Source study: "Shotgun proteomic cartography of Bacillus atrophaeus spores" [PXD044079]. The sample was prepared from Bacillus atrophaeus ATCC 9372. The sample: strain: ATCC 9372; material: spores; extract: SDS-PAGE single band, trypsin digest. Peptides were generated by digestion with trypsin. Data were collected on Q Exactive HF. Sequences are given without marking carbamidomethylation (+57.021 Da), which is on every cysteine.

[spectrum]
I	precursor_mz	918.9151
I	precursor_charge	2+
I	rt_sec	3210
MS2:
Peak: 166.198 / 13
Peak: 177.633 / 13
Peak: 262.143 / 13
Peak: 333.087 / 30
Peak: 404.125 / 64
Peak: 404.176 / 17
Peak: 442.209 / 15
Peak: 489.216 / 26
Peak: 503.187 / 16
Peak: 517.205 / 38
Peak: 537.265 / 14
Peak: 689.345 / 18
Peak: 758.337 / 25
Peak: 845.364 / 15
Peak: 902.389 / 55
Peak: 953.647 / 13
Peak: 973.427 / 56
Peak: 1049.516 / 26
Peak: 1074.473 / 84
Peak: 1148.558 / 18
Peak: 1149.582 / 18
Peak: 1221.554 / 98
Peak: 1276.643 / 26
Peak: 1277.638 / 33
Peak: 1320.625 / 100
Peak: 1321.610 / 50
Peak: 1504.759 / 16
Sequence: GCDAIVFTAGSGGSTGHDK
Probability correct: 0.99
Modifications: only the fixed ones; Elemental formula: C75H117N23O29S; Error: +2.6 ppm; Backbone bonds with an ion: 10 of 18; Protein: Epimerase (BATR1942_02740, A0ABM5LUL8); Location: 66-84; Measured neutral mass: 1835.816 Da
Interpreted peaks:
- 262.143: y2
- 333.087: b3
- 404.125: b4
- 517.205: b5
- 758.337: y8
- 845.364: y9
- 902.389: y10
- 973.427: y11
- 1074.473: y12
- 1221.554: y13
- 1320.625: y14
- 1504.759: y16